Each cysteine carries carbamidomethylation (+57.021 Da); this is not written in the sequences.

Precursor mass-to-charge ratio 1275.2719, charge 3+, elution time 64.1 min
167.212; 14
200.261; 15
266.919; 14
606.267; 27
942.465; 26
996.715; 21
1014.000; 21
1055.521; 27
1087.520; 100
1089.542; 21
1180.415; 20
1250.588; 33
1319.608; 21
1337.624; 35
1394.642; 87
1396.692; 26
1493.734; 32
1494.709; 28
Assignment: AEASDVANAILDGTDAIMLSAETAVGSYPVDAVGQMDR
Assignment confidence: possible, 60%
Precursor neutral mass: 3822.794 Da
Explained peaks:
167.212; 14 [unknown]
200.261; 15 [unknown]
266.919; 14 [unknown]
606.267; 27 [y(5)]
942.465; 26 [b(10)]
996.715; 21 [unknown]
1014.000; 21 [unknown]
1055.521; 27 [b(11)]
1087.520; 100 [y(10)]
1089.542; 21 [unknown]
1180.415; 20 [unknown]
1250.588; 33 [y(11)]
1319.608; 21 [y(12)-H2O]
1337.624; 35 [y(12)]
1394.642; 87 [y(13)]
1396.692; 26 [unknown]
1493.734; 32 [y(14)]
1494.709; 28 [unknown]

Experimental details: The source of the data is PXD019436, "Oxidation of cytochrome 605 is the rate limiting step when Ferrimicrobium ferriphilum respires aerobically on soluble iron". The sample was sourced from Ferrimicrobium acidiphilum DSM 19497. Enzymatic digestion was performed using trypsin. Recorded with HCD fragmentation (instrument: Orbitrap Fusion).